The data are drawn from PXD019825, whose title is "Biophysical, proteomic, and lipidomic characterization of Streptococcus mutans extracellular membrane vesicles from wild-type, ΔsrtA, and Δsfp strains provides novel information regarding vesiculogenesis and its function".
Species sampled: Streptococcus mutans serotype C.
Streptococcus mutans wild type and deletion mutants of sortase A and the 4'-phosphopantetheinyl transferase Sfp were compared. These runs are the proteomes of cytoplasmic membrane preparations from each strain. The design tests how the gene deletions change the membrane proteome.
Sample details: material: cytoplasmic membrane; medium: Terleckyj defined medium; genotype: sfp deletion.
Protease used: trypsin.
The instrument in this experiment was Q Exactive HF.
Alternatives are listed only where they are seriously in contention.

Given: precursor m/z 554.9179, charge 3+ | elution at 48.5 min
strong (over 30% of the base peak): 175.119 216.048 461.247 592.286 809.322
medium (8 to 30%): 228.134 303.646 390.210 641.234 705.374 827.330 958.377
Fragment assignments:
175.12  y1
390.21  y3
461.25  y4
592.29  y5
641.23  b5
705.37  y6
809.32  b7-H2O
827.33  b7
958.38  b8
Best candidate: MHNEEVSMLMATNR (very strong, 99%)
Modifications: none
Intensity explained: 70%
Protein: Quaternary amine transport ATP-binding protein (IGS65_002935, A0AAX1K3U8)
Protein's organism: Streptococcus mutans
Residues whose order the peaks leave open: M1-E5, V6-S7, T12-N13